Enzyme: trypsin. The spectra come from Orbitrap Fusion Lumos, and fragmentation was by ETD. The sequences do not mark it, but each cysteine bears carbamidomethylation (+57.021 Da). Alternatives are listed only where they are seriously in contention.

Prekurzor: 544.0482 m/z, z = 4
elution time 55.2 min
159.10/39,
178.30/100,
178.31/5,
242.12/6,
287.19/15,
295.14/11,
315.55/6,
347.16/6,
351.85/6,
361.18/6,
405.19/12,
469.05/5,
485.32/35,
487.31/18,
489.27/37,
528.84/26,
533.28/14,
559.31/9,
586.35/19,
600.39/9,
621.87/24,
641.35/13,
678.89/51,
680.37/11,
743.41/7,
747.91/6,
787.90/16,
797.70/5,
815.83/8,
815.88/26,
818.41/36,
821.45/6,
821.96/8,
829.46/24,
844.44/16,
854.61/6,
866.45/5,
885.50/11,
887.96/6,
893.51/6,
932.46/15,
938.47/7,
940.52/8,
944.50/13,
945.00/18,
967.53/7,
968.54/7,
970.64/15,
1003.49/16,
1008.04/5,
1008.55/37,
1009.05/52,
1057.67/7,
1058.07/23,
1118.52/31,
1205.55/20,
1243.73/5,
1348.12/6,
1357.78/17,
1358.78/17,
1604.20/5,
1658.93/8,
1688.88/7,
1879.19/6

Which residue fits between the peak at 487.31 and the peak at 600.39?
A residue mass of 113.08, that of leucine or isoleucine (L/I), matches the observed gap of 113.08.

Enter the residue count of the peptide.
19 amino acid residues.

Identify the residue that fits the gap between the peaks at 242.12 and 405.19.
The interval measures 163.07 and matches tyrosine (Y), residue mass 163.06.

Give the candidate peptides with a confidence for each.
1) SHYKVGENADSQIKLSIKR, very strong, 99%

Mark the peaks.
159.10 (z_1 +R); 287.19 (z_2 +K); 487.31 (z_4 +SI); 600.39 (z_5 +L); 485.32 (z_8 2+ +QIK); 528.84 (z_9 2+ +S); 586.35 (z_10 2+ +D); 621.87 (z_11 2+ +A); 678.89 (z_12 2+ +N); 743.41 (z_13 2+ +E); 821.45 (z_15 2+ +VG); 885.50 (z_16 2+ +K); 242.12 (c_2 +SH); 405.19 (c_3 +Y); 533.28 (c_4 +K); 818.41 (c_7 +VGE); 932.46 (c_8 +N); 1003.49 (c_9 +A); 1118.52 (c_10 +D); 1205.55 (c_11 +S); 787.90 (c_14 2+ +QIK); 844.44 (c_15 2+ +L); 887.96 (c_16 2+ +S); 944.50 (c_17 2+ +I); 1008.55 (c_18 2+ +K); 970.64 (z_8+H); 1057.67 (z_9+H); 1243.73 (z_11+H); 1357.78 (z_12+H); 821.96 (z_15 2+ M+1); 945.00 (c_17 2+ M+1); 1009.05 (c_18 2+ M+1); 1358.78 (z_12+H M+1)

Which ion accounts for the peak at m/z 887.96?
The ion c_16 2+ gives the peak at m/z 887.96; it corresponds to the first 16 residues (SHYKVGENADSQIKLS), charge 2+.

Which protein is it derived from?
Histone H1.0 (H1-0, P07305), residues 56 to 74.

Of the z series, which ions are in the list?
z1, z2, z4, z5, z8, z9, z10, z11, z12, z13, z15 and z16.